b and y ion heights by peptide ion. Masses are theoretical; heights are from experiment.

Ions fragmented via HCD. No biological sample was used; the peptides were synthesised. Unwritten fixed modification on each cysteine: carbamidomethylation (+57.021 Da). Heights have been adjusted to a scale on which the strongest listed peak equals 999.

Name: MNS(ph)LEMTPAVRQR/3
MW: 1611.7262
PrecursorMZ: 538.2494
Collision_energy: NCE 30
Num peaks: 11
175.12 60 y1
246.09 180 b2
363.72 140 y6++
413.09 50 b3
414.25 180 y7++
479.77 589 y8++
544.29 999 y9++
600.83 400 y10++
684.33 210 y11++
726.44 30 y6
741.35 70 y12++

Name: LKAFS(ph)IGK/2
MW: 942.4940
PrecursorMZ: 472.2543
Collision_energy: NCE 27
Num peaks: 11
147.11 420 y1
204.13 160 y2
242.19 569 b2
313.22 80 b3
317.22 290 y3
415.71 839 y7++
484.22 100 y4
631.29 50 y5
702.32 999 y6
797.40 40 b7
830.42 589 y7

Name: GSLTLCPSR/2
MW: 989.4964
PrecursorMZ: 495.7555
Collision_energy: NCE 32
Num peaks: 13
145.06 50 b2
175.12 80 y1
258.14 120 b3
260.12 30 y4++
262.15 20 y2
316.66 40 y5++
359.20 529 y3
367.19 20 y6++
423.73 20 y7++
519.23 939 y4
632.32 799 y5
733.37 999 y6
846.45 120 y7

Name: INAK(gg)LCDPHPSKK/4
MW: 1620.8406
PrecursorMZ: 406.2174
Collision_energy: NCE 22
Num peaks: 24
147.11 30 y1
228.13 110 b2
230.15 30 y4++
271.16 60 b4++
298.68 40 y5++
299.17 40 b3
327.70 20 b5++
347.21 999 y6++
404.72 40 y7++
407.72 10 b6++
441.90 20 y10+++
459.29 270 y4
465.23 90 b7++
465.58 170 y11+++
484.73 230 y8++
492.59 10 b12+++
503.59 230 y12+++
541.28 250 y9++
596.35 10 y5
654.39 30 b5
662.35 40 y10++
693.40 60 y6
697.86 20 y11++
808.43 10 y7

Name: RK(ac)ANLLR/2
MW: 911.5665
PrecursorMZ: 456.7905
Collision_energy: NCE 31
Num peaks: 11
175.12 999 y1
256.65 60 b4++
288.20 60 y2
313.19 70 b5++
378.74 20 y6++
512.29 480 b4
515.33 30 y4
586.37 200 y5
625.38 579 b5
738.46 450 b6
756.47 340 y6

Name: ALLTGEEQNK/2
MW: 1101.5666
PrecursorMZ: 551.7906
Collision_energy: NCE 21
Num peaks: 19
147.11 30 y1
185.13 729 b2
261.16 50 y2
298.21 440 b3
389.21 40 y3
399.26 300 b4
403.19 60 y7++
456.28 30 b5
459.73 999 y8++
516.27 90 y9++
518.26 70 y4
585.32 40 b6
647.30 80 y5
704.32 539 y6
714.37 20 b7
805.37 849 y7
842.43 20 b8
918.45 480 y8
956.47 20 b9

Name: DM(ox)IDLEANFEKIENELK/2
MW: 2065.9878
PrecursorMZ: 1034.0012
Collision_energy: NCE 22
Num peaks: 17
260.20 200 y2
263.07 460 b2
376.15 370 b3
491.18 589 b4
503.28 360 y4
604.26 549 b5
632.33 809 y5
733.31 609 b6
745.41 300 y6
804.34 470 b7
902.97 370 y15++
976.49 320 y16++
1263.66 939 y10
1322.59 260 b11
1334.70 999 y11
1463.74 410 y12
1576.82 330 y13

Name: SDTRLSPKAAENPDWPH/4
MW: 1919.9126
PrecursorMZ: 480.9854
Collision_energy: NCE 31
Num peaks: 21
156.08 999 y1
203.07 60 b2
253.13 809 y2
326.15 559 y5++
330.67 20 b6++
379.20 20 b7++
421.20 30 y11+++
439.21 150 y3
443.24 30 b8++
450.21 20 y12+++
460.22 50 b4
478.76 100 b9++
554.24 180 y4
573.30 50 b5
578.80 170 b11++
635.82 130 b12++
651.29 150 y5
660.33 230 b6
741.86 30 b14++
885.48 30 b8
956.52 10 b9

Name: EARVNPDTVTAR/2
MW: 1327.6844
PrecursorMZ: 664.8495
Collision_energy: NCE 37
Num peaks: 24
175.12 819 y1
201.09 60 b2
246.16 80 y2
347.20 110 y3
357.19 210 b3
380.20 60 y7++
391.69 50 b7++
442.22 120 b8++
446.27 60 y4
456.26 50 b4
547.32 999 y5
564.81 50 y10++
570.30 210 b5
600.33 839 y11++
662.35 100 y6
667.35 20 b6
759.40 709 y7
782.38 759 b7
873.44 380 y8
883.43 230 b8
972.51 340 y9
982.50 160 b9
1083.54 90 b10
1154.58 110 b11